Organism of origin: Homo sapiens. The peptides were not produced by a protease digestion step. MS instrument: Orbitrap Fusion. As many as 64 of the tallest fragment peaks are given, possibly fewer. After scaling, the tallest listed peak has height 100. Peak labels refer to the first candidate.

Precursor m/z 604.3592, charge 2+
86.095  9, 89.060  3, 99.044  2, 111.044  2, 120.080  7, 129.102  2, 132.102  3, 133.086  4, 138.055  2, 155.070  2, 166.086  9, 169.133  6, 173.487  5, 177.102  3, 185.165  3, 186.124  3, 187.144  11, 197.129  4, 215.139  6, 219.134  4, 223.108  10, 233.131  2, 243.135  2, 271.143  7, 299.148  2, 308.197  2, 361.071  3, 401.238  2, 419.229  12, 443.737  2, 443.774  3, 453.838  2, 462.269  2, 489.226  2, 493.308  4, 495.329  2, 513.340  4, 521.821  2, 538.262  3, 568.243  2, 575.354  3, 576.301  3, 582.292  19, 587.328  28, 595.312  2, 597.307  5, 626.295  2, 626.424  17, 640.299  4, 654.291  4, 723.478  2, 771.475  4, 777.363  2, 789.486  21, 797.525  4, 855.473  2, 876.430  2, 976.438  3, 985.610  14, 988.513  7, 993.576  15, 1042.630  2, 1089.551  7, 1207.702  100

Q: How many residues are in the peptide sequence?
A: It has 11 residues.

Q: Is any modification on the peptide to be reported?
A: No modifications to list.

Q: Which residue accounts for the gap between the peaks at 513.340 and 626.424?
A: A gap of 113.084 fits leucine or isoleucine (L/I), residue mass 113.084.

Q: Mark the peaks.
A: 166.086 y1 +F, 223.108 y2 +G, 419.229 y4 +PV, 582.292 y5 +Y, 993.576 y9, 215.139 b2 +TL, 513.340 b5 +GKL, 626.424 b6 +I, 789.486 b7 +Y, 443.774 b8²⁺ +P, 985.610 b9 +V, 493.308 b9²⁺, 1042.630 b10 +G, 521.821 b10²⁺, 197.129 b2-H2O, 495.329 b5-H2O, 771.475 b7-H2O, 187.144 a2, 1207.702 p, 186.124 GK internal, 86.095 immonium L/I, 120.080 immonium F

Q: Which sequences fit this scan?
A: TLGKLIYPVGF, probability 0.99